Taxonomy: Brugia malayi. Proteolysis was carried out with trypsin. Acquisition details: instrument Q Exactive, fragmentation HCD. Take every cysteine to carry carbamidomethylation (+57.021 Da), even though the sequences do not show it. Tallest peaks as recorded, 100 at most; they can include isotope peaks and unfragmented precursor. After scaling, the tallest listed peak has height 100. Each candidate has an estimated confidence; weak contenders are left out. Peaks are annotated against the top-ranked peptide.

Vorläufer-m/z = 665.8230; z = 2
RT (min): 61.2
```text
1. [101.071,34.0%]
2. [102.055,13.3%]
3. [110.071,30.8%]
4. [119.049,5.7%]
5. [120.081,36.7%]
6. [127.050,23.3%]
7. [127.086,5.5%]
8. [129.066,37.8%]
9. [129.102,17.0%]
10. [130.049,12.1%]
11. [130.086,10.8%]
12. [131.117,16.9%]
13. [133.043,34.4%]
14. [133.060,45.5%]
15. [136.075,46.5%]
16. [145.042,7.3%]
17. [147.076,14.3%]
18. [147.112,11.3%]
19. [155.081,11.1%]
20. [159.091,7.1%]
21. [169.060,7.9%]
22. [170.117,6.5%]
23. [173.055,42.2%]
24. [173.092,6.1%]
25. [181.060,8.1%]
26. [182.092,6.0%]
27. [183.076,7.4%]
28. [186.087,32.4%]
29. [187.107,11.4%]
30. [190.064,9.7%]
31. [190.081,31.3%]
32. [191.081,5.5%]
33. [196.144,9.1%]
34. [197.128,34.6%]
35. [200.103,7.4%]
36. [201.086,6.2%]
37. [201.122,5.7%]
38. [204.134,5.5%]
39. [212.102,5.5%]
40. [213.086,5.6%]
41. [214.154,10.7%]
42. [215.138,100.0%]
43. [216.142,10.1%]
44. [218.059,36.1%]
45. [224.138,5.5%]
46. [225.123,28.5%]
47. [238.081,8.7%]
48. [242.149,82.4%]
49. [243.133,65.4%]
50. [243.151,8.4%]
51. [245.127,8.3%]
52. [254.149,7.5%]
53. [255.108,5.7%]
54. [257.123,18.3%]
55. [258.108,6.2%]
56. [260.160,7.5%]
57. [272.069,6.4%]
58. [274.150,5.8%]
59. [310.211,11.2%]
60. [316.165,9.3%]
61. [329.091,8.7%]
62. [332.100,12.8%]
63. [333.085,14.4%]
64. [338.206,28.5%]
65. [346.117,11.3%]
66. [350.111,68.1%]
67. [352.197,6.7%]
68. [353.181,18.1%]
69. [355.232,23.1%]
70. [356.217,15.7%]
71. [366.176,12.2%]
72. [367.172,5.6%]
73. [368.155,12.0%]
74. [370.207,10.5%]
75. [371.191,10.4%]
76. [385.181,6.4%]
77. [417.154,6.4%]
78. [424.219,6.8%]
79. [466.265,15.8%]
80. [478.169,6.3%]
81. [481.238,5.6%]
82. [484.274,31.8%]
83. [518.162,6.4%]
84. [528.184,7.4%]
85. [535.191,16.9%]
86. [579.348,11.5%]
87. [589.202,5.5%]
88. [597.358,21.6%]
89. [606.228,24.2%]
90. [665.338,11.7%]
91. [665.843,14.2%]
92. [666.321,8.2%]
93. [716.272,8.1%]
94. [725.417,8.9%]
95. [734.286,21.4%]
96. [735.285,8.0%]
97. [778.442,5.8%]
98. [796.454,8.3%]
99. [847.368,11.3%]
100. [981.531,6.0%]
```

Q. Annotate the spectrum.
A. 133.060 is y1+ +N; 190.081 is y2+ +G; 350.111 is y3+ +C; 478.169 is y4+ +Q; 535.191 is y5+ +G; 606.228 is y6+ +A; 734.286 is y7+ +Q; 847.368 is y8+ +I; 243.133 is b2+ +EI; 356.217 is b3+ +L; 484.274 is b4+ +Q; 597.358 is b5+ +I; 725.417 is b6+ +Q; 796.454 is b7+ +A; 981.531 is b9+ +GQ; 173.055 is y2-NH3+; 332.100 is y3-H2O+; 333.085 is y3-NH3+; 518.162 is y5-NH3+; 589.202 is y6-NH3+; 225.123 is b2-H2O+; 338.206 is b3-H2O+; 466.265 is b4-H2O+; 579.348 is b5-H2O+; 778.442 is b7-H2O+; 102.055 is a1+; 215.138 is a2+; 129.066 is int. AG; 186.087 is int. GQ; 190.064 is int. CG-CO; 200.103 is int. QA; 214.154 is int. LQ-CO; 218.059 is int. CG; 242.149 is int. LQ; 257.123 is int. QAG; 346.117 is int. GQC; 355.232 is int. ILQ; 370.207 is int. QIQ; 385.181 is int. QAGQ; 417.154 is int. AGQC; 101.071 is immonium Q; 133.043 is immonium C(cam); 216.142 is a2+ M+1; 243.151 is int. LQ M+1; 735.285 is y7+ M+1

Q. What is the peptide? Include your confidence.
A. EILQIQAGQCGN
Confidence: 99%
Runners-up: none close

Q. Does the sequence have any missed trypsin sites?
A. Missed sites: 0.

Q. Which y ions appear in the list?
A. y1, y2, y3, y4, y5, y6, y7 and y8.

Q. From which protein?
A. Tubulin beta chain (Bma-tbb-6, A0A0J9XTX5), residues 3 to 14.